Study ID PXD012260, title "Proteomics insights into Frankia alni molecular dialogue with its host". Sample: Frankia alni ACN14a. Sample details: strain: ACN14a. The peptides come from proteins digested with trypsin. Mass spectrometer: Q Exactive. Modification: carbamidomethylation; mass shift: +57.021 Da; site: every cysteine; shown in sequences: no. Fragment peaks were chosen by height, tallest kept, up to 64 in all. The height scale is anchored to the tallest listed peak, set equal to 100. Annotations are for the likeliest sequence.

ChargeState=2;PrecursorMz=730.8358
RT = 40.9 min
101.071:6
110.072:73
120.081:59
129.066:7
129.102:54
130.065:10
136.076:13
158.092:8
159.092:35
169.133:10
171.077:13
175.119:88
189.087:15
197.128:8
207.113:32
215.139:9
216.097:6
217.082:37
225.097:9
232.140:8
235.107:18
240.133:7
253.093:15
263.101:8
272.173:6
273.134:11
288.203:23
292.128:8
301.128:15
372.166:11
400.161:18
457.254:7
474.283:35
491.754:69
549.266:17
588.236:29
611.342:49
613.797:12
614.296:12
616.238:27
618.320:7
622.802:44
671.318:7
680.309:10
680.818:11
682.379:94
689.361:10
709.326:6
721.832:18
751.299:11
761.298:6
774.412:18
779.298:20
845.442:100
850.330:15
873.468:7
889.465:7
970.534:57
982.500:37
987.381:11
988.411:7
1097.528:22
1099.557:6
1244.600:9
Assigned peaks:
175.119: y(1) +R
288.203: y(2) +L
474.283: y(3) +W
611.342: y(4) +H
682.379: y(5) +A
845.442: y(6) +Y
982.500: y(7) +H
491.754: y(7)^2+
1097.528: y(8) +D
549.266: y(8)^2+
1244.600: y(9) +F
622.802: y(9)^2+
680.309: y(10)^2+ +D
217.082: b(2) +TD
616.238: b(5) +FDH
779.298: b(6) +Y
850.330: b(7) +A
158.092: y(1)-17
457.254: y(3)-17
613.797: y(9)-18^2+
189.087: a(2)
721.832: precursor-18^2+
207.113: internal YA-28
225.097: internal DH-28
235.107: internal YA
253.093: internal DH
263.101: internal DF
273.134: internal HY-28
301.128: internal HY
372.166: internal HYA
400.161: internal FDH
110.072: immonium H
120.081: immonium F
136.076: immonium Y
159.092: immonium W
614.296: y(9)-18^2+ M+1
Matches:
1. TDFDHYAHWLR (99%)
Mods: none; Matched intensity: 76%; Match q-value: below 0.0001; Protein's organism: Frankia alni